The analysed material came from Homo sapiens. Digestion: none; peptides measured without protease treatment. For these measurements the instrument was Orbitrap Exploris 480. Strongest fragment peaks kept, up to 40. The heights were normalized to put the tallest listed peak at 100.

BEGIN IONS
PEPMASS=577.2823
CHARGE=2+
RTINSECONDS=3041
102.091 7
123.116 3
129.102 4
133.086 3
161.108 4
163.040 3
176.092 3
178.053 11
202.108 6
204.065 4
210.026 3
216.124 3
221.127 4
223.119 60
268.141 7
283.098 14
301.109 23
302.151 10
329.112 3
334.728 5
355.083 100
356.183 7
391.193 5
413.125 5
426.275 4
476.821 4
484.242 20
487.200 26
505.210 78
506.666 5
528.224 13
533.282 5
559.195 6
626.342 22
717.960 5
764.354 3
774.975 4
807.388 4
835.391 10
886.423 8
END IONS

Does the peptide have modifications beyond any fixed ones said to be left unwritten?
Yes - cyclisation to pyroglutamate on the N-terminus.

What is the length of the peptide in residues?
9 amino acid residues.

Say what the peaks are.
y2 +PW 302.151
y5 +PRA 626.342
y7 +ME 886.423
b2 +(pyro)-QR 268.141
b4 +ME 528.224
b6++ +PR 391.193
b6-NH3 764.354
b7-NH3 835.391

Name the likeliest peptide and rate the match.
(pyro)-QRMEPRAPW (confidence 0.99)